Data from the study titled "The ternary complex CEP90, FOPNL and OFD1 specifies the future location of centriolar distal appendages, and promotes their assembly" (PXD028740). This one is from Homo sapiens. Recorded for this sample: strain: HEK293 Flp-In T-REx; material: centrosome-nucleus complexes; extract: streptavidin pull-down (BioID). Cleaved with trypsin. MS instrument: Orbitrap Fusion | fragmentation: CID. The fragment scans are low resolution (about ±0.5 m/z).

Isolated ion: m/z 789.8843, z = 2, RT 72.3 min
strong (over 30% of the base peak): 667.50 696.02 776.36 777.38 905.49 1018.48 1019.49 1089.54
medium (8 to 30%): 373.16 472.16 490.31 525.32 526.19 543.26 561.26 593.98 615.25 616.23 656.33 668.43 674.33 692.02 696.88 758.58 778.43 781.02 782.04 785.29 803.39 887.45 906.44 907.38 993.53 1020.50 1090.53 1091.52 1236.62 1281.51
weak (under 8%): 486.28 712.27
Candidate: STGPFALEPDATGTSK (good, 90%)
Monoisotopic mass: 1577.7573 Da
Precursor error: -2.1 ppm
Explained intensity: 73%
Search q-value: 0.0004
Taxon: Homo sapiens
Order taken from the database: S1-T2, P9-K16
Peak labels:
776.36 y8+
1018.48 y10+
905.49 y9+
777.38 y8+ M+1
1019.49 y10+ M+1
696.02 y14++
1089.54 y11+
667.50 y13++
1090.53 y11+ M+1
906.44 y9+ M+1
781.02 prec-H2O++
561.26 b6+
803.39 b8+
543.26 b6-H2O+
887.45 y9-H2O+
1236.62 y12+
785.29 b8-H2O+
674.33 b7+
656.33 b7-H2O+
490.31 b5+
472.16 b5-H2O+